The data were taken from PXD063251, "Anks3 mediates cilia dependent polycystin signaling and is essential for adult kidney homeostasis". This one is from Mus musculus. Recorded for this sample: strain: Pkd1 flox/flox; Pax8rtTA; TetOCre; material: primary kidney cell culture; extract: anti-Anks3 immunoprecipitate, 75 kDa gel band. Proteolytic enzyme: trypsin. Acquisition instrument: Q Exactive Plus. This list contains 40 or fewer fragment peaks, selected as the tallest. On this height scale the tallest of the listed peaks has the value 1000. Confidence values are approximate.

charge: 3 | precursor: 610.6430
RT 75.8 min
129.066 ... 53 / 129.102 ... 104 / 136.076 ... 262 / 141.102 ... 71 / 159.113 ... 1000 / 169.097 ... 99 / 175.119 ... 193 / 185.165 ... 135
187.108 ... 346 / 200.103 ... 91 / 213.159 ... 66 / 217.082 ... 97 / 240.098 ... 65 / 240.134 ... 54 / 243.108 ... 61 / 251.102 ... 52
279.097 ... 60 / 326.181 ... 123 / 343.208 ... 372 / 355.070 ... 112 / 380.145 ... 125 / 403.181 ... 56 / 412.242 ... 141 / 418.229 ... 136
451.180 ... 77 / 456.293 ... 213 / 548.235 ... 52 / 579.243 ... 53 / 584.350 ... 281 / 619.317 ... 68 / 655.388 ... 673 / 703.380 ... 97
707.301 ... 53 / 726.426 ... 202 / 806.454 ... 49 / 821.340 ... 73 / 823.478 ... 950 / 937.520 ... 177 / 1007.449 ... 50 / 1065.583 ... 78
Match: SVTDYAQQNPAAQLPAR [99%]
PTMs: none
Elemental formula: C78H124N24O27
Calculated monoisotopic mass: 1828.9068 Da
Precursor mass error: +0.2 ppm
Protein match: Unconventional myosin-VI (Myo6, E9PVU0)
Order taken from the database: S1-V2, T3-D4, Y5-Q7, P15-A16
Annotation:
y1 175.119
y3 343.208
y4 456.293
y5 584.350
y6 655.388
y7 726.426
y8 823.478
y8++ 412.242
y9 937.520
y10 1065.583
b2 187.108
b4 403.181
b9 1007.449
y3-NH3 326.181
y8-NH3 806.454
b2-H2O 169.097
b5-H2O 548.235
a2 159.113
int AQ 200.103
int TD 217.082
int PAA 240.134
int QN 243.108
int DY-CO 251.102
int DY 279.097
int TDY 380.145
int TDYA 451.180
imm Y 136.076